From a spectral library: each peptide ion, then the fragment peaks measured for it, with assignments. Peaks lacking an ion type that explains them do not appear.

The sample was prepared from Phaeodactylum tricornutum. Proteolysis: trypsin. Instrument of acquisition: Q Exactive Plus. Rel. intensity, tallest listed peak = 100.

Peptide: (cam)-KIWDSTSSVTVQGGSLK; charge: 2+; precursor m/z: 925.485
1551.757 <100%> = y15; 129.102 <96%> = y1-H2O; 186.123 <66%> = b1; 282.180 <61%> = b2-NH3; 789.441 <57%> = y8
600.310 <55%> = b4; 1250.668 <50%> = y13; 461.269 <38%> = y5; 271.211 <38%> = a2; 589.331 <36%> = y6
147.113 <33%> = y1; 1365.678 <33%> = y14; 1163.608 <29%> = y12; 975.540 <20%> = y10; 1062.567 <18%> = y11
572.307 <18%> = y6-NH3; 485.278 <17%> = b3; 242.187 <13%> = y2-H2O; 404.247 <12%> = y4; 1061.507 <11%> = b9
130.086 <11%> = y1-NH3; 329.180 <11%> = internal TVQ; 1534.741 <10%> = y15-NH3; 299.205 <10%> = b2; 723.869 <9%> = b13²⁺
Posterior probability: 85%